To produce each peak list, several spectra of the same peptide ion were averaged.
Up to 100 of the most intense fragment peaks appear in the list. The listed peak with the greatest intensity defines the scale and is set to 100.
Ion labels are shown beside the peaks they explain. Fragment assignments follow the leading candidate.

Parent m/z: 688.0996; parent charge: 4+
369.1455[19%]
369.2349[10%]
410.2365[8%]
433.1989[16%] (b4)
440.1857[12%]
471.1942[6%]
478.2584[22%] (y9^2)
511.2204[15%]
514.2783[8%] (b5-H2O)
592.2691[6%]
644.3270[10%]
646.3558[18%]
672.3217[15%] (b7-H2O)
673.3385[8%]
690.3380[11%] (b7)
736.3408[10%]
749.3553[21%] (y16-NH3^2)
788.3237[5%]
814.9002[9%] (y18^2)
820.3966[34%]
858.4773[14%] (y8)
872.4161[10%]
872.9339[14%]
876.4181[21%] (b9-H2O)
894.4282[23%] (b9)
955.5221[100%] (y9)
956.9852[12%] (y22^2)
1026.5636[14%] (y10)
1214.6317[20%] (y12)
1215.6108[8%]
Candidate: FVEGVSAFGLGGGGGTAAGMAPGAHLAVYK
Match confidence: highly likely
Elemental formula: C124H189N33O36S
Calculated monoisotopic mass: 2748.3694 Da
Explained intensity: 62%
Bonds covered: 9 of 29
Residues whose order the peaks leave open: F1-G4, V5-A7, L10-G12, G13-A18, G19-M20, G23-K30

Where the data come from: Biological source: Zea mays. Precursors were fragmented using CID.